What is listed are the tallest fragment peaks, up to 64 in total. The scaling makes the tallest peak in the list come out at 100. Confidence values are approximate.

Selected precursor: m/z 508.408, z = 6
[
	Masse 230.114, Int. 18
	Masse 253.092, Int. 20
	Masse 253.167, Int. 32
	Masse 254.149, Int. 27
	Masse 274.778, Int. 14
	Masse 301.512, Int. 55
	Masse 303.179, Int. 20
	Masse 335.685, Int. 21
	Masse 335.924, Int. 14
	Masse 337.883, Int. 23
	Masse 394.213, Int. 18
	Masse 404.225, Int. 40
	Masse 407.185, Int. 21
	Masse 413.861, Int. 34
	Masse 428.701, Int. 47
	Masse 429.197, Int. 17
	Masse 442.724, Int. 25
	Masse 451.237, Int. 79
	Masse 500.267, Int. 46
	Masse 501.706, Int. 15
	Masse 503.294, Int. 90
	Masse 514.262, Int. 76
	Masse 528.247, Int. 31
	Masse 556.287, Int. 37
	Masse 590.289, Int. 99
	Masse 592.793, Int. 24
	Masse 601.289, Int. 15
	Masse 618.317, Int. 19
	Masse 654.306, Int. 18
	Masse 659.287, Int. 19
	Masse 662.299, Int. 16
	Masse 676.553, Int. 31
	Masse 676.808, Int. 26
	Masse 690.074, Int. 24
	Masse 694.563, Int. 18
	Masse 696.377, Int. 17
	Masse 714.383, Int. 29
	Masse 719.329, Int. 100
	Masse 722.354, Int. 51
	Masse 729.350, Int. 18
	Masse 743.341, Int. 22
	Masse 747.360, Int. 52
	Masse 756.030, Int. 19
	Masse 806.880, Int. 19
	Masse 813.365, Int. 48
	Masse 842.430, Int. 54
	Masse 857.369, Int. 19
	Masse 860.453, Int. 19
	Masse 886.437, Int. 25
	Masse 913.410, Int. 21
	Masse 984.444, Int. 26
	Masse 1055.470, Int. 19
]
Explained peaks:
m/z 404.225: y(4)
m/z 590.289: y(6)
m/z 719.329: y(7)
m/z 428.701: y(8)++
m/z 913.410: y(9)
m/z 984.444: y(10)
m/z 1055.470: y(11)
m/z 528.247: y(11)++
m/z 806.880: y(16)++
m/z 676.808: y(14)-NH3++
m/z 254.149: b(3)-H2O
m/z 230.114: int SAA
Match: LSAAADDHHGASATGAKDDAKAAGHEGEAASR
Estimated confidence: 90%
Chemical formula: C122H193N43O49 | Matched intensity: 28% | Bond coverage: 8 of 31 | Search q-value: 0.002 | Precursor neutral mass: 3044.404 Da | Order taken from the database: L1-A16, K17-K21, G27-E28, A29-R32
Probably mixed in: IREDSIQR (2+, m/z 508.78): y(2) 303.179, y(4) 503.294, b(4) 514.262, b(5) 601.289, y(5) 618.317, y(6) 747.360, b(7) 842.430

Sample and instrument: The sample originates from Streptomyces peucetius subsp. caesius. The protein sample was treated with trypsin for digestion. Acquisition details: instrument Q Exactive HF, fragmentation HCD.